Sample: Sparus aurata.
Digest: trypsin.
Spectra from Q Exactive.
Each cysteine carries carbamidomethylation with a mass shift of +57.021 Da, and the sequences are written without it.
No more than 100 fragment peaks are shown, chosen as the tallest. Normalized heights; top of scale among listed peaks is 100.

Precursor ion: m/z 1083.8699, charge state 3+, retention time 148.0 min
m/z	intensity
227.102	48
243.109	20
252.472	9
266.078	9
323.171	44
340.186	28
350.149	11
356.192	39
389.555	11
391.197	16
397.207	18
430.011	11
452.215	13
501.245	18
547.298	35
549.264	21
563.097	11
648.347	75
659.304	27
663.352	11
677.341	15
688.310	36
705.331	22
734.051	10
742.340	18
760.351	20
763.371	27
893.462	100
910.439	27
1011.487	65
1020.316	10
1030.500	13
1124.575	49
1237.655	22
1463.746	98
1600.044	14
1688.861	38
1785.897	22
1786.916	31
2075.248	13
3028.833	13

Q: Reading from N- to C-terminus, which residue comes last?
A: Arginine, written R.

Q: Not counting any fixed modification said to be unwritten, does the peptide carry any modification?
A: The answer is no.

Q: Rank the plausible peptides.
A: QNLYWPEVAFDTPPQPEIITFDTPFAGR (prob. 99%)

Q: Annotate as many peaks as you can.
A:
227.102: internal PE
243.109: b2
323.171: internal PPQ
340.186: internal PEI
350.149: internal YW
356.192: b3
391.197: internal NLY
397.207: internal PEVA
452.215: internal PQPE
501.245: b4-H2O
547.298: y5
549.264: internal PPQPE
648.347: y6
659.304: internal PEVAFD
677.341: a5
688.310: b5-NH3
705.331: b5
763.371: y7
893.462: y16²⁺
910.439: y8
1011.487: y9
1030.500: b8
1124.575: y10
1237.655: y11
1463.746: y13
1688.861: y15

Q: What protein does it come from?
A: Biotinidase (BTD, A0A671TH32), residues 131 to 158.

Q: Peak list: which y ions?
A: y5, y6, y7, y8, y9, y10, y11, y13, y15 and y16.